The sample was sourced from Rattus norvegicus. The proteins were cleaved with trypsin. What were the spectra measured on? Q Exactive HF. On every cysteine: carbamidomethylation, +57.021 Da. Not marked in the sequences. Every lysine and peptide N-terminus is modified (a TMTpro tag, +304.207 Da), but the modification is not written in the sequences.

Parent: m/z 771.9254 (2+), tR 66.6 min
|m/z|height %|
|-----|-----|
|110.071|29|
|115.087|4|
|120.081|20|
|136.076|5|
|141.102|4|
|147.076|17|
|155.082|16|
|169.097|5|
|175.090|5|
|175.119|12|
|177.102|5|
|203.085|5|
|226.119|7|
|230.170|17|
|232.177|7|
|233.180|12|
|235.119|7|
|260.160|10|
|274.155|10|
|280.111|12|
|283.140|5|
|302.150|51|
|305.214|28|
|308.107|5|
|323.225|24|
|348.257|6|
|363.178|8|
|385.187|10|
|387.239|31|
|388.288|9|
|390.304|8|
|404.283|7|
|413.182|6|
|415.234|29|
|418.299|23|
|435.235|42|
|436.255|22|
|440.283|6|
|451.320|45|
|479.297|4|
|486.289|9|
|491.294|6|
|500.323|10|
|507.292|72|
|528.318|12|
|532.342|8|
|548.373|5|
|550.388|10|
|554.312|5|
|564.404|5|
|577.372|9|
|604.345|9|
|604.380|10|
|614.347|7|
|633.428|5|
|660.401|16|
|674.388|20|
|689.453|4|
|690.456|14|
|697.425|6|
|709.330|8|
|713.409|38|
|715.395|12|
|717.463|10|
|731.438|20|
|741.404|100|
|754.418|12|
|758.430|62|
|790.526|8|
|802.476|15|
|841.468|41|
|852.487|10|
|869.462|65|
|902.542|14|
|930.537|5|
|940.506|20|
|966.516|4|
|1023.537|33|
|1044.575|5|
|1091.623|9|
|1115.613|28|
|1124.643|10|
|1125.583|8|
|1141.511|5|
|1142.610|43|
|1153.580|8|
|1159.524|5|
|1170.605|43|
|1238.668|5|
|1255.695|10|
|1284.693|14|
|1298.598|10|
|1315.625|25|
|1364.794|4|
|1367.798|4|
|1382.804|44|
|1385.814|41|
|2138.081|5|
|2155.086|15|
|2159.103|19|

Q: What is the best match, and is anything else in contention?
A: MAPHQPGFILQ
Confidence: very high, 99%
Not ruled out: none

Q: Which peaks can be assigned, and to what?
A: imm H at 110.07; imm F at 120.08; y1 at 147.08; y2 at 260.16; internal QPG at 283.14; internal PGF at 302.15; intact tag at 305.21; internal PHQ at 363.18; internal PGFI at 415.23; b5++ at 435.24; b1 at 436.26; a2 at 479.30; b2 at 507.29; internal PGFIL at 528.32; b3 at 604.35; y6 at 674.39; a4 at 713.41; b4 at 741.40; a5 at 841.47; b5 at 869.46; b6 at 966.52; b7 at 1023.54; a8 at 1142.61; b8-NH3 at 1153.58; b8 at 1170.61

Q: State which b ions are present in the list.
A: b1, b2, b3, b4, b5, b6, b7 and b8.

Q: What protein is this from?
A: VPS37B subunit of ESCRT-I (Vps37b, A0A8I6ACY9), residues 280 to 290.